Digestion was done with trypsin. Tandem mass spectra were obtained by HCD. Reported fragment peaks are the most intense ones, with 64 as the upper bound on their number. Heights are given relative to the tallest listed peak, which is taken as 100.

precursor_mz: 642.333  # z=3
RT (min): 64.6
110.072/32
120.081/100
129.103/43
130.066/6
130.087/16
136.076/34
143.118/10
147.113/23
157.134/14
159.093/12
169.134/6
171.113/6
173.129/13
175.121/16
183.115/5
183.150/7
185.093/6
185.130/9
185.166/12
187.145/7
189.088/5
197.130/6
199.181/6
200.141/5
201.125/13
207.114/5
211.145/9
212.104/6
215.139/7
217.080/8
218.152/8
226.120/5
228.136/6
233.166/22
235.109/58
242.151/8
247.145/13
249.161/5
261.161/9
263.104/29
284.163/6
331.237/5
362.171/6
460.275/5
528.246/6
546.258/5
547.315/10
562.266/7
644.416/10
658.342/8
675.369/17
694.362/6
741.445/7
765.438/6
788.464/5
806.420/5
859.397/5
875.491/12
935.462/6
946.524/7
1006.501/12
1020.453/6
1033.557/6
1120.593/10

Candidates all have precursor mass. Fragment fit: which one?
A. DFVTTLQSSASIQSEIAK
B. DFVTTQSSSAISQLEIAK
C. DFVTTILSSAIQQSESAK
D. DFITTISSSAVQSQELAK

Best fit: A
b and y ion matches: 13 for A, 7 for B, 4 for C and 6 for D.

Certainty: 99%
Fragment ions: 147.113 -> y1, 218.152 -> y2, 331.237 -> y3, 460.275 -> y4, 547.315 -> y5, 675.369 -> y6, 788.464 -> y7, 875.491 -> y8, 946.524 -> y9, 1033.557 -> y10, 1120.593 -> y11, 263.104 -> b2, 362.171 -> b3, 129.103 -> y1-18, 130.087 -> y1-17, 200.141 -> y2-18, 201.125 -> y2-17, 658.342 -> y6-17, 546.258 -> b5-18, 235.109 -> a2, 157.134 -> internal IA-28, 185.130 -> internal IA, 187.145 -> internal TL-28, 197.130 -> internal TL-18, 215.139 -> internal TL, 242.151 -> internal LQ, 247.145 -> internal FV, 120.081 -> immonium F